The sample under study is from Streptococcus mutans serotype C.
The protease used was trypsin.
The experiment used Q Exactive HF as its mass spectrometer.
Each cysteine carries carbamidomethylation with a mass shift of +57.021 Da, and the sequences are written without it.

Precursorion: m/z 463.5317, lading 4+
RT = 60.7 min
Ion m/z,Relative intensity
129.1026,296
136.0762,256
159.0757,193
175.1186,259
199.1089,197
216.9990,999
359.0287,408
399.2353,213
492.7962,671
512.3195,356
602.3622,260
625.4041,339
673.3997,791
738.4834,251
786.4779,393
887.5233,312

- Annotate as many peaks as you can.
  175.12 = y1, 602.36 = y5, 673.40 = y6, 786.48 = y7, 887.52 = y8, 492.80 = y9^2, 399.24 = b4, 512.32 = b5, 625.40 = b6, 738.48 = b7, 199.11 = int PT

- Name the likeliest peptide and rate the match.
  * KGNVILLEPTIAEAVKR (secure, 99%)

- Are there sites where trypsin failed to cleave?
  Yes; the enzyme missed 2, after K1 and K16.

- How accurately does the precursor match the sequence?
  The theoretical m/z is 463.5320, which gives an error of -0.7 ppm.

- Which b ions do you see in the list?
  b4, b5, b6 and b7.